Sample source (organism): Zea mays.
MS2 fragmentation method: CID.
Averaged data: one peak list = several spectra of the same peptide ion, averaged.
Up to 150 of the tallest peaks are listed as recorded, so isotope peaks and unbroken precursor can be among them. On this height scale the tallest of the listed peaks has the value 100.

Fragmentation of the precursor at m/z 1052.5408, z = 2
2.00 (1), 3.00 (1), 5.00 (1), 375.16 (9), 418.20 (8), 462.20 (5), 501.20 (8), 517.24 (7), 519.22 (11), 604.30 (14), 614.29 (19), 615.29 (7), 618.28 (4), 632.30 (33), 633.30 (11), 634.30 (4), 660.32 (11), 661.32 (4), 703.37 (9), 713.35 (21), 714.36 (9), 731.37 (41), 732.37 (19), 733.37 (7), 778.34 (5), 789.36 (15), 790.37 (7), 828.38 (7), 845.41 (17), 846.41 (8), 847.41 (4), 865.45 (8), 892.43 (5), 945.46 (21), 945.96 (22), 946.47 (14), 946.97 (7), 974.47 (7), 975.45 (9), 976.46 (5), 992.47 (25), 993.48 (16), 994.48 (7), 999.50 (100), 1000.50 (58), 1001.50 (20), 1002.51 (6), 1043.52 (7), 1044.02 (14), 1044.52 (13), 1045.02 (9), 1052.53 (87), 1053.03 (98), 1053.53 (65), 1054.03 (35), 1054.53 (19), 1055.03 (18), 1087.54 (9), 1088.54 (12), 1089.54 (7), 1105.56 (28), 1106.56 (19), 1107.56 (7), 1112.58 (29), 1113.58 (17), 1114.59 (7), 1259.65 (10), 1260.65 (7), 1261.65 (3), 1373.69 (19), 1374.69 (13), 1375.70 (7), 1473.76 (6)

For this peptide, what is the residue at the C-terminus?
Arginine, i.e. R.

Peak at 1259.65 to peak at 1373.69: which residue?
The gap equals 114.04 and corresponds to asparagine (N), which has a residue mass of 114.04.

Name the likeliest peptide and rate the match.
TIC[Carbamidomethyl]SGLVNFLPIEELQDR
Conf.: 99%

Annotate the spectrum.
999.50 y8, 1053.03 precursor++ iso1, 1052.53 precursor++, 1053.53 precursor++ iso2, 1000.50 y8 iso1, 731.37 b7, 1054.03 precursor++ iso3, 632.30 b6, 1112.58 y9, 1105.56 b10, 992.47 b9, 945.96 y16++ iso1, 713.35 b7-H2O, 945.46 y16++, 1001.50 y8 iso2, 614.29 b6-H2O, 1106.56 b10 iso1, 1373.69 y11, 732.37 b7 iso1, 1113.58 y9 iso1, 845.41 b8, 993.48 b9 iso1, 789.36 y6, 1044.02 precursor-NH3++, 946.47 y16++ iso2, 604.30 a6, 1374.69 y11 iso1, 1044.52 precursor-NH3++ iso1, 1088.54 b10-NH3, 519.22 b5, 633.30 b6 iso1, 660.32 y5, 1259.65 y10, 714.36 b7-H2O iso1, 375.16 b3, 975.45 b9-NH3, 1045.02 precursor-NH3++ iso2, 1087.54 b10-H2O, 703.37 a7, 501.20 b5-H2O, 846.41 b8 iso1, 865.45 y15++, 418.20 y3, 1260.65 y10 iso1, 1107.56 b10 iso2, 974.47 b9-H2O, 994.48 b9 iso2, 733.37 b7 iso2, 790.37 y6 iso1, 1375.70 y11 iso2, 615.29 b6-H2O iso1, 1089.54 b10-NH3 iso1, 1043.52 precursor-H2O++, 1114.59 y9 iso2, 946.97 y16++ iso3, 828.38 b8-NH3, 1002.51 y8 iso3, 462.20 b4, 976.46 b9-NH3 iso1, 661.32 y5 iso1, 634.30 b6 iso2, 847.41 b8 iso2, 1261.65 y10 iso2

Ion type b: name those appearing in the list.
b3, b4, b5, b6, b7, b8, b9 and b10.

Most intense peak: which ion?
The m/z 999.50 peak is y8, meaning the last 8 residues (PIEELQDR), charge 1+.

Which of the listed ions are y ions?
y3, y5, y6, y8, y9, y10, y11, y15 and y16.